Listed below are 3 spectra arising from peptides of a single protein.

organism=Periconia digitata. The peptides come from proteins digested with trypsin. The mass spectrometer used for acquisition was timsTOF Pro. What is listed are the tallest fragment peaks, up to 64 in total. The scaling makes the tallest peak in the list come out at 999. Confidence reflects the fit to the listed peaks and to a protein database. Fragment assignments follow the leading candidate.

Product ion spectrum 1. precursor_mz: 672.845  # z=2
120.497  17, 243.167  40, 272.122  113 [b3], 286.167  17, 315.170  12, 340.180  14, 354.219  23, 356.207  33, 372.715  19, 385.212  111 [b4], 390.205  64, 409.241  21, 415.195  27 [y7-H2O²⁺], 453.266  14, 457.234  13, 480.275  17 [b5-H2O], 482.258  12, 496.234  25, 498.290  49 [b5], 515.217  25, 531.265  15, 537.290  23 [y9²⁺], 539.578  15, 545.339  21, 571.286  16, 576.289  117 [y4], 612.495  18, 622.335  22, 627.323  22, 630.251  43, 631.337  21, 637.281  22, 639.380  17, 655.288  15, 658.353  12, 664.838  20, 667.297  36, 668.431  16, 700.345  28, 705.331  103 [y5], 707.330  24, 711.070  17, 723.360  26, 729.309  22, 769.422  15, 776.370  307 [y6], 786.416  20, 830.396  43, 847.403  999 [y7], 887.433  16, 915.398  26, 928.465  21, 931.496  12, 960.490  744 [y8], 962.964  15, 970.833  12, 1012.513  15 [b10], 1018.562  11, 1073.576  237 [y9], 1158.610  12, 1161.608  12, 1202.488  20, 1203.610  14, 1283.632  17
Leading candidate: AAELIAAEWGWK
Est. probability: 0.99
Other candidates: none found

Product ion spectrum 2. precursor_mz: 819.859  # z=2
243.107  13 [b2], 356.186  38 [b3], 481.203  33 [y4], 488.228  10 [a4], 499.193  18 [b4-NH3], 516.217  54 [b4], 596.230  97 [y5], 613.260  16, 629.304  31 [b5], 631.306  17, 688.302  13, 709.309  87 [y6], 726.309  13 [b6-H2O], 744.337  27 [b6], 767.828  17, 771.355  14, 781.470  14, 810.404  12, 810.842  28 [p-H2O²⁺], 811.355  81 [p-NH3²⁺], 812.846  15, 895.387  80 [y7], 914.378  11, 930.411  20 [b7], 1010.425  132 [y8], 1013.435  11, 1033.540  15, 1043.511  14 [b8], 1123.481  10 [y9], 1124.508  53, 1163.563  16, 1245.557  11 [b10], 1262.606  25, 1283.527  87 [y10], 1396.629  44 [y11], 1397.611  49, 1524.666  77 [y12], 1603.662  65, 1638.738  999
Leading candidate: NQLC[Carbamidomethyl]LDWIDSC[Carbamidomethyl]SK
Est. probability: 0.99
Other candidates: none found

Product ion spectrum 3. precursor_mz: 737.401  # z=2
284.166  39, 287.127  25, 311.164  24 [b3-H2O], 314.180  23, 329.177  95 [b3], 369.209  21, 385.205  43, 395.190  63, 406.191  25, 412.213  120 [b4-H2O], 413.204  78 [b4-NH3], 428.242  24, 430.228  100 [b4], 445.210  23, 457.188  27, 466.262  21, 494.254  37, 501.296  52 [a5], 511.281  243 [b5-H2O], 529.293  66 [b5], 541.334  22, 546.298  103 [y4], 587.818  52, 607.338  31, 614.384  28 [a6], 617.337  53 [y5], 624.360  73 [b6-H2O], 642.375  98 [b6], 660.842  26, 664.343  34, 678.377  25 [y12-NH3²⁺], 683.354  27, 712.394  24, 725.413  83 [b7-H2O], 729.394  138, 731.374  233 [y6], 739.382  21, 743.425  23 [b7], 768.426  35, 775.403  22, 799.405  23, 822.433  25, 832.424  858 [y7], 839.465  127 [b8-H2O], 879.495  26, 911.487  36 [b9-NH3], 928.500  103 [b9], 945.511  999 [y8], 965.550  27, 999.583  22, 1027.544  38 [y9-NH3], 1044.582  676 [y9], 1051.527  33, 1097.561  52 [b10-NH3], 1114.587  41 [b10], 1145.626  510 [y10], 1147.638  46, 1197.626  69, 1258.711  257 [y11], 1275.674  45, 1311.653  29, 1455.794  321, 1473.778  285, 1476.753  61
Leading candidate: TNLTVLTNAWVNK
Est. probability: 0.99
Other candidates: none found

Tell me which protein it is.
Glucose-methanol-choline oxidoreductase N-terminal domain-containing protein (PDIGIT_LOCUS13166, A0A9W4UQ24).

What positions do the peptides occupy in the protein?
NQLCLDWIDSCSK (149-161), TNLTVLTNAWVNK (218-230), AAELIAAEWGWK (524-535).

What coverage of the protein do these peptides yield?
They cover 7% of the protein, 38 of its 542 residues.